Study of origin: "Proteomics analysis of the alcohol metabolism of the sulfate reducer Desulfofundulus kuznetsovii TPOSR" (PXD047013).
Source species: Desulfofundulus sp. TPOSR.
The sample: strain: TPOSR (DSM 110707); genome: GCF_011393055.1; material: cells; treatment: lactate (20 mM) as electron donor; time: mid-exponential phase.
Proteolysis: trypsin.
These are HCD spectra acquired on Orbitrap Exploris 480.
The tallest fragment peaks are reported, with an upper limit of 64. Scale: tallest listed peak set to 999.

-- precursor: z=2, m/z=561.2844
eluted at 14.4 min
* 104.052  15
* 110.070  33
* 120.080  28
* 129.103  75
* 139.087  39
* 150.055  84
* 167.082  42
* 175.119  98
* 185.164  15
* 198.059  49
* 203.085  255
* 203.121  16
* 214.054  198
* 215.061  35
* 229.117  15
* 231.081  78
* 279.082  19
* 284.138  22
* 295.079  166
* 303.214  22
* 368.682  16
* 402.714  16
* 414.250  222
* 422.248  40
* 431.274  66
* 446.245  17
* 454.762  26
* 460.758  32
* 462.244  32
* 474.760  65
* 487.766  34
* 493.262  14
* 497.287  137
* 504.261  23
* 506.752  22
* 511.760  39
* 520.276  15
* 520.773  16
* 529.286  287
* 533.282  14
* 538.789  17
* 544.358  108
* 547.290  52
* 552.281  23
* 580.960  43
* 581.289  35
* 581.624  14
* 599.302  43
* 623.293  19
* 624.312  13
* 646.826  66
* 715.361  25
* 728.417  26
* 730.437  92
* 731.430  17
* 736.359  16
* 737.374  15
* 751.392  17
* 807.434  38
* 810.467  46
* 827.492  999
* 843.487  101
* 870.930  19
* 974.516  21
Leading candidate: M[+15.9949]M[+15.9949]PWLQKR
Estimated probability: 0.99
Alternatives: none found
Modified residues: oxidation on M1 and oxidation on M2; Elemental formula: C49H80N14O12S2; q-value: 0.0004; Source protein: Ketol-acid reductoisomerase (NADP(+)) (ilvC, A0A1M6E5V0); Location: 324-331; Observed mass: 1120.554 Da; Residues whose order the peaks leave open: none
Peak annotations:
y6: 827.492
precursor-CH4SO++: 529.286
y6++: 414.250
b2: 295.079
y4: 544.358
y1: 175.119
y5: 730.437
b2-CH4SO: 231.081
y3: 431.274
y6-NH3: 810.467
y7++: 487.766
precursor-H2O++: 552.281
internal-PW: 284.138
y2: 303.214
imm(M): 104.052